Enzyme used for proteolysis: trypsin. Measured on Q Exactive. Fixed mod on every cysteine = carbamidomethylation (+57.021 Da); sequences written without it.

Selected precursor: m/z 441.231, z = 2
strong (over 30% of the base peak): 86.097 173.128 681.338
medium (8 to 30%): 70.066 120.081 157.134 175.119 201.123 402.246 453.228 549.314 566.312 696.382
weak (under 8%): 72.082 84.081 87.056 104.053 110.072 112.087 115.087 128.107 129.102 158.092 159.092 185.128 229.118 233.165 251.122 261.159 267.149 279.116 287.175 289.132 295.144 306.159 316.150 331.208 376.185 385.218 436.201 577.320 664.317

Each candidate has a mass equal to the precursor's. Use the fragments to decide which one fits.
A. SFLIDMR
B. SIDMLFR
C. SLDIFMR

The answer is SLDIFMR, option C. Matched ions (b and y): 2 for A, 5 for B and 7 for C.

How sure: near certain
Assignments: 175.12 = y1 | 306.16 = y2 | 453.23 = y3 | 566.31 = y4 | 681.34 = y5 | 201.12 = b2 | 316.15 = b3 | 158.09 = y1-NH3 | 289.13 = y2-NH3 | 436.20 = y3-NH3 | 664.32 = y5-NH3 | 173.13 = a2 | 229.12 = internal-LD | 233.17 = internal-IF-CO | 251.12 = internal-FM-CO | 261.16 = internal-IF | 279.12 = internal-FM | 376.19 = internal-DIF | 86.10 = L/I immonium | 104.05 = M immonium | 112.09 = R-NH3 immonium | 120.08 = F immonium